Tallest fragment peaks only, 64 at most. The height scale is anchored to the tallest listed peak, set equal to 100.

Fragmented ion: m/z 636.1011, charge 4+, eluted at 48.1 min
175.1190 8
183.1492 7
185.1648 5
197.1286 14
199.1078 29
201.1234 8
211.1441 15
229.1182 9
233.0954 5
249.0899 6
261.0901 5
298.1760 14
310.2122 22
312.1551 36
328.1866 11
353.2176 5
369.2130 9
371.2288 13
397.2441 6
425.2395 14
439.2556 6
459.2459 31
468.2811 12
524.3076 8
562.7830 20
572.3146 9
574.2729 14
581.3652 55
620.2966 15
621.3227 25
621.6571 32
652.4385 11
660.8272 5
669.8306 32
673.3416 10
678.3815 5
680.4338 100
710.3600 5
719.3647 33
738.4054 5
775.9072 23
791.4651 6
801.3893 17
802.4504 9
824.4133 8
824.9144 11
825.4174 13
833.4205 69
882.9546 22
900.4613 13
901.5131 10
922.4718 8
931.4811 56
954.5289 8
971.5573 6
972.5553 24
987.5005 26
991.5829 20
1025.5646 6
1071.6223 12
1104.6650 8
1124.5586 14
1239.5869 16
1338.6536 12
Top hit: KIEPLVPVDLVVDHSVQVDHFR (confidence 99%)
Error: +0.1 ppm
Backbone bonds with an ion: 17 of 21
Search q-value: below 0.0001
Taxon: Cupriavidus necator
Neutral mass: 2540.375 Da
Residues the ladder does not order: K1-E3, V16-Q17, H20-F21
Marked peaks: y1 = 175.1190, int(PL-CO) = 183.1492, int(VP) = 197.1286, int(DL-CO) = 201.1234, int(PL) = 211.1441, int(DL) = 229.1182, int(PLV) = 310.2122, int(PVD) = 312.1551, int(VDL) = 328.1866, b3-H2O = 353.2176, b3 = 371.2288, int(PVDL) = 425.2395, int(EPLV) = 439.2556, y3 = 459.2459, b4 = 468.2811, int(PVDLV) = 524.3076, y9++ = 562.7830, y4 = 574.2729, b5 = 581.3652, y10++ = 620.2966, y16+++ = 621.3227, y16+++ 13C = 621.6571, a6 = 652.4385, y11-H2O++ = 660.8272, y11++ = 669.8306, y5 = 673.3416, b6 = 680.4338, y12-H2O++ = 710.3600, y12++ = 719.3647, y13++ = 775.9072, y14-H2O++ = 824.4133, y14-NH3++ = 824.9144, y14-NH3++ 13C = 825.4174, y14++ = 833.4205, y15++ = 882.9546, y7 = 900.4613, y16-H2O++ = 922.4718, y16++ = 931.4811, y8 = 987.5005, b9 = 991.5829, b10 = 1104.6650, y9 = 1124.5586, y10 = 1239.5869, y11 = 1338.6536

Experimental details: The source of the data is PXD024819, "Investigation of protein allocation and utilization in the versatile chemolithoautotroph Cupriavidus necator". The origin of the sample is Cupriavidus necator H16. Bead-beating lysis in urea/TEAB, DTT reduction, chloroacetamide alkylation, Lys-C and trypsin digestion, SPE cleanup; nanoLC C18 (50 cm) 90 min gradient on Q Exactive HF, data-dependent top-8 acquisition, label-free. Recorded for this sample: strain: H16 (DSM 428); genome: GCA_000009285.2; material: whole cells; setting: chemostat steady state; medium: minimal medium, ammonium limitation (fructose carbon source); dilution rate: 0.20 per hour. The digest was prepared with trypsin. The instrument was Q Exactive HF, and the fragmentation method was HCD.